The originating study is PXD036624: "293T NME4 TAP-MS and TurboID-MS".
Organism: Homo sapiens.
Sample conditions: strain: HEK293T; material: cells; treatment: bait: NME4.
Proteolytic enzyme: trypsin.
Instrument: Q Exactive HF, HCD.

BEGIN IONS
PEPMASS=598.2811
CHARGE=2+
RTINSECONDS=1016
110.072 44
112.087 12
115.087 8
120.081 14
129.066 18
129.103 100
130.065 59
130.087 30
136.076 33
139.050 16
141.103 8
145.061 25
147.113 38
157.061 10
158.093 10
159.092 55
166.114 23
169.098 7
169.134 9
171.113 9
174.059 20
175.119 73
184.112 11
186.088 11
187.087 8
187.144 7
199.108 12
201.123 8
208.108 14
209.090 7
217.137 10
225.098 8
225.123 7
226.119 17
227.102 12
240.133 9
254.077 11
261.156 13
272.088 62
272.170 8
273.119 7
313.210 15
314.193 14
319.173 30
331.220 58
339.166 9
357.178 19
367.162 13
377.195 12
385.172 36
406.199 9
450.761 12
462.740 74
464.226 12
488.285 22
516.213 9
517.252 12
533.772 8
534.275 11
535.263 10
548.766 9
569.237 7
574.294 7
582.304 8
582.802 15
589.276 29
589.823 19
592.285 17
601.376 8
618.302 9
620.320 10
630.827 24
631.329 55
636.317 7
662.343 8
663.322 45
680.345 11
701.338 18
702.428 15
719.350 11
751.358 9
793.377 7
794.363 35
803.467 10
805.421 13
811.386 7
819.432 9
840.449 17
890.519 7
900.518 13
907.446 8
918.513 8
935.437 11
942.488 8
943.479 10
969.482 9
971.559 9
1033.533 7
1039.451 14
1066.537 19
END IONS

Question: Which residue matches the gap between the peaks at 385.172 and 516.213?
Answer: Difference 131.041, in line with methionine (M) (residue mass 131.040).

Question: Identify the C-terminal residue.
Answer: R, arginine.

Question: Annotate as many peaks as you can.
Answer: {"175.12": "y1", "331.22": "y2", "680.35": "y5", "811.39": "y6", "406.20": "y6(2+)", "462.74": "y7(2+)", "548.77": "y9(2+)", "157.06": "b2", "272.09": "b3", "385.17": "b4", "516.21": "b5", "158.09": "y1-NH3", "313.21": "y2-H2O", "314.19": "y2-NH3", "592.29": "y4-NH3", "662.34": "y5-H2O", "663.32": "y5-NH3", "793.38": "y6-H2O", "794.36": "y6-NH3", "907.45": "y7-NH3", "139.05": "b2-H2O", "254.08": "b3-H2O", "367.16": "b4-H2O", "569.24": "b6-H2O", "129.07": "a2", "357.18": "a4", "589.28": "parent-H2O(2+)", "112.09": "Imm-R-NH3", "136.08": "Imm-Y"}

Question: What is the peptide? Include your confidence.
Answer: (+42.01)-GGDLMAYDRR
Est. probability: 0.85
Close rivals: -

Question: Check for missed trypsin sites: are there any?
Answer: 1: after R9.

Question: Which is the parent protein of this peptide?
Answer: Heterogeneous nuclear ribonucleoprotein K (HNRNPK, P61978), residues 317 to 326.

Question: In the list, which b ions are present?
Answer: b2, b3, b4 and b5.

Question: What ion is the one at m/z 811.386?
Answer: Identity of m/z 811.386: y6 - the last 6 residues (MAYDRR), charge 1+.